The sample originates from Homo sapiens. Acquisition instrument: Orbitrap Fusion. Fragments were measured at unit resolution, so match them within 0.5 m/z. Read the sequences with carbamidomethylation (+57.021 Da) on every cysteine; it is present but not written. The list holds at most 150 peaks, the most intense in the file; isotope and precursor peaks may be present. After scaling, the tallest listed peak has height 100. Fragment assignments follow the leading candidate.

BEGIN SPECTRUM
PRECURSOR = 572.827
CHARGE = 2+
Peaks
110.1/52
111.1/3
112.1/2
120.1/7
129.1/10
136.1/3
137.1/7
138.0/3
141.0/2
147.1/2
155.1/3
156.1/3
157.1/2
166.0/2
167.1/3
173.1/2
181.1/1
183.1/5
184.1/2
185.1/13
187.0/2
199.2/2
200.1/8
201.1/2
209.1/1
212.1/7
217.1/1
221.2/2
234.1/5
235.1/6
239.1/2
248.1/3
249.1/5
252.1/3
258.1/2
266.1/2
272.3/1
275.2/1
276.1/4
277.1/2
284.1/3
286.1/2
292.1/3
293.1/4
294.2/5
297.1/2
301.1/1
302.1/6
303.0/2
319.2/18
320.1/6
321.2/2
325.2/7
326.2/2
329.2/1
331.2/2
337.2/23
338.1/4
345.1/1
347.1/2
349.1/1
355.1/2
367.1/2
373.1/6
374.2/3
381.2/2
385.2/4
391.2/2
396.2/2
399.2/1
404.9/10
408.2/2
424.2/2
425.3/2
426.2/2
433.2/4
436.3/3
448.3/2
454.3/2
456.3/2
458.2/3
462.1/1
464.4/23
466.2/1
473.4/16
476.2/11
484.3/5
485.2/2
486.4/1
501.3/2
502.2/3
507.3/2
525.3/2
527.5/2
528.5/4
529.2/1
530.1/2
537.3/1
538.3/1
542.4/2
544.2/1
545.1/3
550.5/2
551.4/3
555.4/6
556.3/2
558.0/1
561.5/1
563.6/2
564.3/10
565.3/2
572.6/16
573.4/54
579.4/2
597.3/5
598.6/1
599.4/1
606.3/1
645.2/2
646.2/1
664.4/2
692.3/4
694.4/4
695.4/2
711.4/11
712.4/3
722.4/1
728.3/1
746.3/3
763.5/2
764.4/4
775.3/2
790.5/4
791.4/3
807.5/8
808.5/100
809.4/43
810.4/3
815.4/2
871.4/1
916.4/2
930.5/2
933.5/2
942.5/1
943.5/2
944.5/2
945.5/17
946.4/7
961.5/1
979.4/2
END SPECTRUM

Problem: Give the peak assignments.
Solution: y1 = 185.1, y2 = 284.1, y3 = 385.2, y4 = 484.3, y5 = 597.3, y6 = 711.4, y7 = 808.5, y7++ = 404.9, y8 = 945.5, y8++ = 473.4, b2 = 200.1, b3 = 337.2, y1-H2O = 167.1, y5-H2O = 579.4, y6-NH3 = 694.4, y7-H2O = 790.5, y8-H2O++ = 464.4, b2-NH3 = 183.1, b3-H2O = 319.2, imm. H = 110.1, y4 13C = 485.2, y6-NH3 13C = 695.4, y6 13C = 712.4, y7 13C = 809.4, y8 13C = 946.4

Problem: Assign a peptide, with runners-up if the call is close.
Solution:
- AQHPNIVTVR[+10.0083] | 99%

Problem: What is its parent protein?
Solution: Cyclin-dependent kinase 11A (CDK11A, Q9UQ88), residues 480 to 489; it is shared, with other genes numbering 1.

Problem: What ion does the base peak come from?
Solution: Assignment for m/z 808.5: y7, i.e. the last 7 residues (PNIVTVR), charge 1+.

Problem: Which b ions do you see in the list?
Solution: b2 and b3.

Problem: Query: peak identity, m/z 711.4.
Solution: The ion y6 gives the peak at m/z 711.4; it corresponds to the last 6 residues (NIVTVR), charge 1+.